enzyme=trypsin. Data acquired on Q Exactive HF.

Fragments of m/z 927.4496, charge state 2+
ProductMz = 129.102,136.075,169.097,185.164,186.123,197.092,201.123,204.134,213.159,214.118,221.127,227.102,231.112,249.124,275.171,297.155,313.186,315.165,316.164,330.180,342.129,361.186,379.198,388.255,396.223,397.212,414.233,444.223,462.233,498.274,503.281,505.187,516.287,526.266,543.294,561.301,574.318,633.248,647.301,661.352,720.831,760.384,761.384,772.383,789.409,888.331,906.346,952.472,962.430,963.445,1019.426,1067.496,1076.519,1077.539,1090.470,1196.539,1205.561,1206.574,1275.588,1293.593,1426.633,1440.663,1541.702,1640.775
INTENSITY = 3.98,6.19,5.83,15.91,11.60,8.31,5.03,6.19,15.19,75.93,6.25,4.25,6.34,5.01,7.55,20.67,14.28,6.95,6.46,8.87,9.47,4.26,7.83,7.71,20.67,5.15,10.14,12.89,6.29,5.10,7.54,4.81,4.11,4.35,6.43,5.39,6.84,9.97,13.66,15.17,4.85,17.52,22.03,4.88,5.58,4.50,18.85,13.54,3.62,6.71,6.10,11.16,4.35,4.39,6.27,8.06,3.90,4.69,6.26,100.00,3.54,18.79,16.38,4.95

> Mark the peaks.
204.134 → y2 +GK
275.171 → y3 +A
388.255 → y4 +L
503.281 → y5 +D
574.318 → y6 +A
661.352 → y7 +S
789.409 → y8 +Q
952.472 → y9 +Y
1067.496 → y10 +D
1196.539 → y11 +E
1293.593 → y12 +P
647.301 → y12 2+
1440.663 → y13 +F
720.831 → y13 2+
1541.702 → y14 +T
1640.775 → y15 +V
214.118 → b2 +VN
313.186 → b3 +V
414.233 → b4 +T
561.301 → b5 +F
129.102 → y1-H2O
772.383 → y8-NH3
1275.588 → y12-H2O
197.092 → b2-NH3
396.223 → b4-H2O
397.212 → b4-NH3
543.294 → b5-H2O
186.123 → a2
201.123 → int VT
221.127 → int TF-CO
227.102 → int PE
231.112 → int TF-H2O
249.124 → int TF
297.155 → int NVT-H2O
315.165 → int NVT
342.129 → int PED
462.233 → int NVTF
633.248 → int PEDYQ
136.075 → Y immonium

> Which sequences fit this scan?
{"VNVTFPEDYQSADLAGK": 0.99}

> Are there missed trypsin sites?
No.

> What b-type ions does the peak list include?
b2, b3, b4 and b5.